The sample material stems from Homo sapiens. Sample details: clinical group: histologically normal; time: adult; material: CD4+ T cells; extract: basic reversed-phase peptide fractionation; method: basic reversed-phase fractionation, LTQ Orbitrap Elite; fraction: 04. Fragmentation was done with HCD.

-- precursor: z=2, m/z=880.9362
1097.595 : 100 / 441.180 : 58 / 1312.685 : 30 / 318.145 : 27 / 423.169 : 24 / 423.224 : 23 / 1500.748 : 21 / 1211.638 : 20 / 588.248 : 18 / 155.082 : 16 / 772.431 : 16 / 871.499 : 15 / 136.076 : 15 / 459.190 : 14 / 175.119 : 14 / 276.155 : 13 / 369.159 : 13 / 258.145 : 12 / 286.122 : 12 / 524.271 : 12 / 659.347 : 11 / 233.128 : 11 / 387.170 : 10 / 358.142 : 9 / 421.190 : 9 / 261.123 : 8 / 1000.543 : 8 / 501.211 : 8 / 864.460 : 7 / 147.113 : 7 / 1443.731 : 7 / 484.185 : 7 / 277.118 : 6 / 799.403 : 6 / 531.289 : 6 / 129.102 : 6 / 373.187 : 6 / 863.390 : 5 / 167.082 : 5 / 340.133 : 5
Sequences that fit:
1) YPGMTNPEVIQNLER | 0.99
Mods: none | Elemental formula: C76H121N21O25S | Monoisotopic mass: 1759.8563 Da | Intensity explained: 58% | Cleavages seen: 12 of 14 | Protein: Tyrosine-protein kinase Lck (LCK, P06239) | Protein positions: 441-455 | Observed mass: 1759.858 Da | Order taken from the database: N12-E14
What each peak is:
* 1097.595 = y9
* 1312.685 = y11
* 318.145 = b3
* 1500.748 = y13
* 1211.638 = y10
* 155.082 = internal-PG
* 772.431 = y6
* 871.499 = y7
* 136.076 = immonium Y
* 175.119 = y1
* 286.122 = internal-PGM
* 659.347 = y5
* 233.128 = a2
* 387.170 = internal-PGMT
* 261.123 = b2
* 1000.543 = y8
* 501.211 = internal-PGMTN
* 1443.731 = y12
* 799.403 = y14 2+
* 531.289 = y4